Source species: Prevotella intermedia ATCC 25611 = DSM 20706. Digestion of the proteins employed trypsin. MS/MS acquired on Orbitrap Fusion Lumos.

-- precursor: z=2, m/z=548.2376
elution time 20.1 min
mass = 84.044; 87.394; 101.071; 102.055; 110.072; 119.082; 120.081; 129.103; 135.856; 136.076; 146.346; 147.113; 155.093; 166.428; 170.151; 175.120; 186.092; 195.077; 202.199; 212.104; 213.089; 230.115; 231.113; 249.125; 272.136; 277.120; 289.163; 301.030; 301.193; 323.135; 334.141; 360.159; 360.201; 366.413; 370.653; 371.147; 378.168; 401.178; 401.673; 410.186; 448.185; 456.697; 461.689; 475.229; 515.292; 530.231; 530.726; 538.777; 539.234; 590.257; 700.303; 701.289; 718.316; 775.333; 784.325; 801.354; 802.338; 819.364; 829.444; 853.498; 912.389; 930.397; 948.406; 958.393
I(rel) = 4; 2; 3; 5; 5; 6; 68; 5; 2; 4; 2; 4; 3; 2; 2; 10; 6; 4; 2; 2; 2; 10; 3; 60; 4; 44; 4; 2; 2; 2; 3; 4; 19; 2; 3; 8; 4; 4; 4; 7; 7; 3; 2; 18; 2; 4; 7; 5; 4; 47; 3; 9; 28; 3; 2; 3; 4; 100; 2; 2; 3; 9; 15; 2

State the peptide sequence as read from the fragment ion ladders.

At charge 2+, a precursor m/z of 548.2376 gives a neutral mass of 1094.461 Da.

Take water plus a proton (19.018) as the start and read the y series from the C-terminus:
y1 175.120: +156.102 = R
y2 289.163: +114.043 = N
y3 360.201: +71.038 = A
y4 475.229: +115.028 = D
y5 590.257: +115.028 = D
y6 718.316: +128.059 = Q
y7 819.364: +101.048 = T
y8 948.406: +129.042 = E
Gap from the last y ion to MH+: 147.06 = F

The b series goes from the N-terminus, and its starting value is a proton (1.007):
b2 277.120: +276.113 = perhaps E + F (order unknown)
b3 378.168: +101.048 = T

The assignment is FETQDDANR, and calculation gives its mass as 1094.463 Da.

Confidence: 99%
Fragment assignments: 175.120 y1, 289.163 y2, 360.201 y3, 475.229 y4, 590.257 y5, 718.316 y6, 819.364 y7, 410.186 y7^2+, 948.406 y8, 277.120 b2, 378.168 b3, 272.136 y2-17, 700.303 y6-18, 701.289 y6-17, 801.354 y7-18, 802.338 y7-17, 401.178 y7-18^2+, 401.673 y7-17^2+, 930.397 y8-18, 360.159 b3-18, 249.125 a2, 539.234 prec-18^2+, 212.104 int. TQ-18, 230.115 int. TQ, 84.044 Imm-E-18, 101.071 Imm-Q, 102.055 Imm-E, 120.081 Imm-F